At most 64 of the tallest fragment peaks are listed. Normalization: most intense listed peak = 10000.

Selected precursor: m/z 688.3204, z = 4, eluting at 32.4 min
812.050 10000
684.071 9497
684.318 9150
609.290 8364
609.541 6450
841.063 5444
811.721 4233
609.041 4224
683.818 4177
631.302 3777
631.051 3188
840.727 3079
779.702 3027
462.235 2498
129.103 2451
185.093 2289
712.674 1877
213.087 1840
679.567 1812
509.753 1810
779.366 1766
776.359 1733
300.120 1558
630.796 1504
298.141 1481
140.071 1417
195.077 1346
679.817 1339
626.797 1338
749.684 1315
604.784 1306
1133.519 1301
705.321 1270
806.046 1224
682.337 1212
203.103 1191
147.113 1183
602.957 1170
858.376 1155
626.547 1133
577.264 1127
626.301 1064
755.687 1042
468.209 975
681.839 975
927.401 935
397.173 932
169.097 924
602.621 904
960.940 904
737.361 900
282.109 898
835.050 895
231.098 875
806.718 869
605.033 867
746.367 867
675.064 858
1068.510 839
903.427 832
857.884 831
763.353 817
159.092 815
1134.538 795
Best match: ETSPAESKDWEQTKDNKAQDWEK
Match probability: 99%
Modifications: none
Calculated mass: 2749.2467 Da
Species: Homo sapiens
Measured neutral mass: 2749.252 Da
Residues whose order the peaks leave open: E1-T2, S7-K8, W10-Q12, T13-K14, N16-K17, W21-E22
Fragment assignments: y1-H2O = 129.103, y1 = 147.113, imm W = 159.092, internal PA = 169.097, internal SP = 185.093, a2 = 203.103, b2-H2O = 213.087, b2 = 231.098, internal PAE = 298.141, b3-H2O = 300.120, b4-H2O = 397.173, y3 = 462.235, b5-H2O = 468.209, y8++ = 509.753, y4 = 577.264, y14+++ = 602.621, y14+++ M+1 = 602.957, y20++++ = 609.041, y20++++ M+1 = 609.290, y20++++ M+2 = 609.541, y21++++ = 630.796, y21++++ M+1 = 631.051, y21++++ M+2 = 631.302, y11++ = 681.839, y11++ M+1 = 682.337, precursor-H2O++++ = 683.818, precursor-NH3++++ = 684.071, precursor-NH3++++ M+1 = 684.318, y5 = 705.321, y17+++ = 712.674, y12-NH3++ = 737.361, y18+++ = 755.687, y6 = 776.359, y19+++ = 779.366, y19+++ M+1 = 779.702, y20+++ = 811.721, y20+++ M+1 = 812.050, y21+++ = 840.727, y21+++ M+1 = 841.063, b15-H2O++ = 857.884, b15-NH3++ = 858.376, y14++ = 903.427, b9-H2O = 927.401, y15++ = 960.940, y17++ = 1068.510, y9 = 1133.519

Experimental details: Sample origin: Homo sapiens. Protease for the digest: trypsin. Peptide fragmentation: HCD.